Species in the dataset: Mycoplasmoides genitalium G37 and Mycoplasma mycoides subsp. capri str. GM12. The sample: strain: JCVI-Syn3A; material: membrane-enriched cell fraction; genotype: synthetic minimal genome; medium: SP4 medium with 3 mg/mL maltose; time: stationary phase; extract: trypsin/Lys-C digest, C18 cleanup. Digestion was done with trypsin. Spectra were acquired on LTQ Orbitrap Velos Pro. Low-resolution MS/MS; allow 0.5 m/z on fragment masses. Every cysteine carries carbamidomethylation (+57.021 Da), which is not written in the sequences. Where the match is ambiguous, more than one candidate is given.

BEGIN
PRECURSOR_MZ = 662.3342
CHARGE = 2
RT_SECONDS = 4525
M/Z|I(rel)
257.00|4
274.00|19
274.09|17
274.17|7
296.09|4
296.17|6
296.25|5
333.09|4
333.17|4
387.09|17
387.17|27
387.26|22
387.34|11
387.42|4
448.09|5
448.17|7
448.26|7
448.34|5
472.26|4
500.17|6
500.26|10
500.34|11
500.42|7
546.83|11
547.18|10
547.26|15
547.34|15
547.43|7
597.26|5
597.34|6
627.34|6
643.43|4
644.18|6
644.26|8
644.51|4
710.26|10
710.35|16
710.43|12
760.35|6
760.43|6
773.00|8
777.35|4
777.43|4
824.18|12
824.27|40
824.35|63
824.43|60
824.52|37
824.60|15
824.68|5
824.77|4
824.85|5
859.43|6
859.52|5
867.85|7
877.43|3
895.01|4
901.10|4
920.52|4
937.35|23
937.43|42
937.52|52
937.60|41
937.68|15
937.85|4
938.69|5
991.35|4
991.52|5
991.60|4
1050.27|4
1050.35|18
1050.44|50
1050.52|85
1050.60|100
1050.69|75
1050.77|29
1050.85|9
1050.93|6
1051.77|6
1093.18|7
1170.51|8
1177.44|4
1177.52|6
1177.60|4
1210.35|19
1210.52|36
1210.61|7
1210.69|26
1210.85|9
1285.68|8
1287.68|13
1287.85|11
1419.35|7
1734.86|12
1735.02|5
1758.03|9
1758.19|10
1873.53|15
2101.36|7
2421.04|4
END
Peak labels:
- y3, 333.17
- y4, 448.26
- y5, 547.34
- y6, 710.35
- y7, 824.35
- y8, 937.52
- y9, 1050.60
- y10, 1210.52
- b2, 274.00
- b3, 387.17
- b4, 500.34
- b6, 777.43
- b8, 991.52
- b10, 1177.52
- y8-17, 920.52
- b5-17, 597.34
- b6-17, 760.35
- b7-17, 859.43
- a4, 472.26
Peptide candidates:
1. ICLINYVDGEK: 99%
Mods: only the fixed ones | Elemental formula: C58H94N14O19S | Theoretical neutral mass: 1322.6540 Da | Error: -0.1 ppm | Cleavages seen: 9 of 10 | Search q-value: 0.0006 | Measured neutral mass: 1322.654 Da | Order taken from the database: G9-E10